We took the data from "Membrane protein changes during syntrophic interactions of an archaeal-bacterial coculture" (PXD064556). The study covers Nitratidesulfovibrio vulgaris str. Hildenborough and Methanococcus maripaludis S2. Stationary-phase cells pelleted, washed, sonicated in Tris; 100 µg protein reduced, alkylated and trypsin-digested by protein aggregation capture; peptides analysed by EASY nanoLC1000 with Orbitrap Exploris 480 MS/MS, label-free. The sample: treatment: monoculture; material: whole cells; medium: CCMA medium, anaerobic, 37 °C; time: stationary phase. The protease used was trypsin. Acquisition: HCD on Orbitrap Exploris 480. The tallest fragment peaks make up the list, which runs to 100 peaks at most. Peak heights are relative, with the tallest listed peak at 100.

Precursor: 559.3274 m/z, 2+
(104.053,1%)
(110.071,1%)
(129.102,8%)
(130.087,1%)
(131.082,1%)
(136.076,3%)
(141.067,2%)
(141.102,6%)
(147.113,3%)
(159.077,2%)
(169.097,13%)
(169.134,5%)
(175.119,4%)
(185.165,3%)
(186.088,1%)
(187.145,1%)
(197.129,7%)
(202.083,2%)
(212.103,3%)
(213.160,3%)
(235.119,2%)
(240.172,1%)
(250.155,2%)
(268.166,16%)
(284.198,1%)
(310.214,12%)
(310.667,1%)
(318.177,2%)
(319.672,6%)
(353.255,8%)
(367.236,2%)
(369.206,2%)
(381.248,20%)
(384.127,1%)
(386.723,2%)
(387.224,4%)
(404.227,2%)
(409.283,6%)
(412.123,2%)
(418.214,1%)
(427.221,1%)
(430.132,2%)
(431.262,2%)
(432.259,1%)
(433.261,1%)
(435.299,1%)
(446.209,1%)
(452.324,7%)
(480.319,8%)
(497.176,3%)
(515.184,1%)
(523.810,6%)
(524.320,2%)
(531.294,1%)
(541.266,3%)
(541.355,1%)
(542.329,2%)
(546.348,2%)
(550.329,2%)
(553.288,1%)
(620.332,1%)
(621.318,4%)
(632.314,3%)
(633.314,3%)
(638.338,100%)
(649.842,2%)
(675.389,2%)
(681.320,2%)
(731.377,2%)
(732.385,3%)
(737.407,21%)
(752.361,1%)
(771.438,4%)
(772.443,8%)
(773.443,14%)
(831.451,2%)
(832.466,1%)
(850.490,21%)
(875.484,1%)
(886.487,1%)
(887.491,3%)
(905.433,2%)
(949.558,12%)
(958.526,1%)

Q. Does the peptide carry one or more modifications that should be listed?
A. Nope.

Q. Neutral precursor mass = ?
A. Take the m/z, subtract 1.00728, multiply what remains by 2, and you get 1116.640 Da.

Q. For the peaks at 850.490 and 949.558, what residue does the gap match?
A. The spacing of 99.068 matches valine (V), whose residue mass is 99.068.

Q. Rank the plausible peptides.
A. APVLVPHTAGR (0.99)

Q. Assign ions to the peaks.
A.
110.071 immonium H
141.102 a2
169.097 b2
169.134 int. PV-CO
175.119 y1
185.165 int. VL-CO
197.129 int. PV
213.160 int. VL
235.119 int. PH
240.172 a3
250.155 b3-H2O
268.166 b3
310.214 int. PVL
310.667 y6-H2O²⁺
319.672 y6²⁺
353.255 a4
369.206 y7²⁺
381.248 b4
404.227 y4
409.283 int. PVLV
452.324 a5
480.319 b5
523.810 y10²⁺
620.332 y6-H2O
621.318 y6-NH3
638.338 y6
737.407 y7
850.490 y8
949.558 y9

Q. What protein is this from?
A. Small ribosomal subunit protein uS7 (rps7, Q6LXI3, Methanococcus maripaludis), residues 28 to 38.

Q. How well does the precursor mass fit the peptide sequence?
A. From the calculated m/z, 559.3275, an error of -0.1 ppm follows.

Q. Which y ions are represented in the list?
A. y1, y4, y6, y7, y8, y9 and y10.